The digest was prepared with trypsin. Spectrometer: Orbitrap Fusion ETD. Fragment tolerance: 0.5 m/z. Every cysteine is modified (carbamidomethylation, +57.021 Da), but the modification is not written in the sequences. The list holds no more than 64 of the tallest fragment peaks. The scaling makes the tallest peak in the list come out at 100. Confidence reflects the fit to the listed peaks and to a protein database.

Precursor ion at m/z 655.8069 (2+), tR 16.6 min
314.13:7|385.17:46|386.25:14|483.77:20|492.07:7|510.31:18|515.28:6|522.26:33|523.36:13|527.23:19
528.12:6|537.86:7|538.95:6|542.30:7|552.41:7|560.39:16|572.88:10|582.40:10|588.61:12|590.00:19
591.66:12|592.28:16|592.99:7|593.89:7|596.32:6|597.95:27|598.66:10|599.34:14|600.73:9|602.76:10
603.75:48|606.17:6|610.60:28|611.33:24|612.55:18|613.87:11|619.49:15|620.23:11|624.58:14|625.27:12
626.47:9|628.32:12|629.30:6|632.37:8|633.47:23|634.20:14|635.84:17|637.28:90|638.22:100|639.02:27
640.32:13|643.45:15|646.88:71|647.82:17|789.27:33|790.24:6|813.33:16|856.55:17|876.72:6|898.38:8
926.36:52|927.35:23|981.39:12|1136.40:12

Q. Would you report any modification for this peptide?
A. No, there is none to report.

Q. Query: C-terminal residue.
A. Residue: arginine (R).

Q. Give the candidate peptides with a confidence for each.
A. {"GATDFCHHPLR": "99%"}

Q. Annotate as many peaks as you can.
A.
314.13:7 none|385.17:46 y3|386.25:14 y3 iso1|483.77:20 y7++|492.07:7 b5|510.31:18 none|515.28:6 none|522.26:33 y4|523.36:13 y4 iso1|527.23:19 none
528.12:6 none|537.86:7 none|538.95:6 none|542.30:7 none|552.41:7 none|560.39:16 none|572.88:10 none|582.40:10 none|588.61:12 none|590.00:19 none
591.66:12 none|592.28:16 none|592.99:7 none|593.89:7 none|596.32:6 none|597.95:27 none|598.66:10 none|599.34:14 none|600.73:9 none|602.76:10 none
603.75:48 none|606.17:6 none|610.60:28 none|611.33:24 none|612.55:18 none|613.87:11 none|619.49:15 none|620.23:11 none|624.58:14 none|625.27:12 none
626.47:9 none|628.32:12 none|629.30:6 none|632.37:8 none|633.47:23 none|634.20:14 b6-H2O|635.84:17 none|637.28:90 none|638.22:100 none|639.02:27 none
640.32:13 none|643.45:15 none|646.88:71 precursor-H2O++|647.82:17 none|789.27:33 b7|790.24:6 b7 iso1|813.33:16 none|856.55:17 none|876.72:6 none|898.38:8 none
926.36:52 b8|927.35:23 b8 iso1|981.39:12 none|1136.40:12 b10